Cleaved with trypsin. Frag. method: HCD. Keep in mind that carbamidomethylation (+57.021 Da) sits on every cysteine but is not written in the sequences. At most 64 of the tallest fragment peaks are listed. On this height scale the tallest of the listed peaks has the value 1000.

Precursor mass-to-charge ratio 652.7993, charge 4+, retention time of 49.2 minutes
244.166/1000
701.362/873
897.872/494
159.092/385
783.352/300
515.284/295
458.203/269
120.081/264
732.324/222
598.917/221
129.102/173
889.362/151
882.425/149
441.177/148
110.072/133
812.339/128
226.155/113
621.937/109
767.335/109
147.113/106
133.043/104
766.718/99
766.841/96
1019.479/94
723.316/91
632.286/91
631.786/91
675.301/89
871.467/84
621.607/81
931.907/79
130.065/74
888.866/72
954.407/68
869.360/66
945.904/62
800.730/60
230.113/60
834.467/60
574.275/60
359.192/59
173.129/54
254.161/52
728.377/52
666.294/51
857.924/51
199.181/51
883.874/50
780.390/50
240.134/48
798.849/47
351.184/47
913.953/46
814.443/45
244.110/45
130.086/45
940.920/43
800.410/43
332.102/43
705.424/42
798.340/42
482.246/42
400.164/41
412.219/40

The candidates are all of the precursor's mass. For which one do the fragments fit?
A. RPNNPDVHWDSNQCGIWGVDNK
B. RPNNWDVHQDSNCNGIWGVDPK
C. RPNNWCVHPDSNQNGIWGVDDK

Answer B: RPNNWDVHQDSNCNGIWGVDPK. Number of matched b and y ions: 6 for A, 22 for B and 3 for C.

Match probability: 99%
What each peak is: 147.113 y_1+; 244.166 y_2+; 359.192 y_3+; 515.284 y_5+; 701.362 y_6+; 351.184 y_6++; 814.443 y_7+; 871.467 y_8+; 254.161 b_2+; 482.246 b_4+; 783.352 b_6+; 882.425 b_7+; 1019.479 b_8+; 574.275 b_9++; 631.786 b_10++; 675.301 b_11++; 732.324 b_12++; 812.339 b_13++; 869.360 b_14++; 897.872 b_15++; 598.917 b_15+++; 954.407 b_16++; 129.102 y_1-H2O+; 130.086 y_1-NH3+; 226.155 y_2-H2O+; 666.294 b_11-H2O++; 723.316 b_12-H2O++; 888.866 b_15-H2O++; 889.362 b_15-NH3++; 945.904 b_16-NH3++; 244.110 internal-WG; 332.102 internal-CNG; 458.203 internal-WGVD; 110.072 imm. H; 133.043 imm. C(cam); 159.092 imm. W; 632.286 b_10++ isotope